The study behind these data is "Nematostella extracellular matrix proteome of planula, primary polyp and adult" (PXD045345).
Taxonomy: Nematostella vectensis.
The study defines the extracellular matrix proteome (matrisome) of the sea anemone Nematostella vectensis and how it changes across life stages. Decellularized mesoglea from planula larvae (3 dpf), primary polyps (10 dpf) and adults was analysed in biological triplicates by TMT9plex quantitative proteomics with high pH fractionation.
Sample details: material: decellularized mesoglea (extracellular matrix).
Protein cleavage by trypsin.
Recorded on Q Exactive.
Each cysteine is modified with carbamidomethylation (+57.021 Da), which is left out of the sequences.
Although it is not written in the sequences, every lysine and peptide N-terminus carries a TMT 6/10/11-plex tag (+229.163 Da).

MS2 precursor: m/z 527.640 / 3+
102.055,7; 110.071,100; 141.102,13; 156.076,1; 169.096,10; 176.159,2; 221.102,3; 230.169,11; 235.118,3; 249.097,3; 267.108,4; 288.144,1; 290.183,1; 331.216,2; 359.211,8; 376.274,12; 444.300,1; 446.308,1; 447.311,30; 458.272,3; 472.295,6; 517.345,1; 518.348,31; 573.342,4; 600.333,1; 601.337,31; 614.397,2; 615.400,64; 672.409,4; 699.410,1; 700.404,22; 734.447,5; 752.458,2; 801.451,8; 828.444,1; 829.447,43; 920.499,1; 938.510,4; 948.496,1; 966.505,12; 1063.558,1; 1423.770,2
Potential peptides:
  ELEVEHPAAK (prob. 0.99)
Elemental formula: C65[13C]8H119N15[15N]2O21
Theoretical neutral mass: 1579.8976 Da
Share of listed intensity explained: 94%
Cleavages seen: 9 of 9
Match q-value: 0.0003
Protein's organism: Nematostella vectensis
Residues the ladder does not order: none
Assigned peaks:
ion	m/z
immonium H	110.071
y4	615.400
b5	829.447
b3	601.337
y3	518.348
y2	447.311
b4	700.404
internal-PA-CO	141.102
b6	966.505
y1	376.274
tag ion	230.169
internal-PA	169.096
a5	801.451
b1	359.211
immonium E	102.055
b2	472.295
a6	938.510
internal-EH	267.108
a4	672.409
a3	573.342
internal-HP	235.118
internal-EH-H2O	249.097
y5	752.458
a1	331.216
a2	444.300
b7	1063.558
b6-H2O	948.496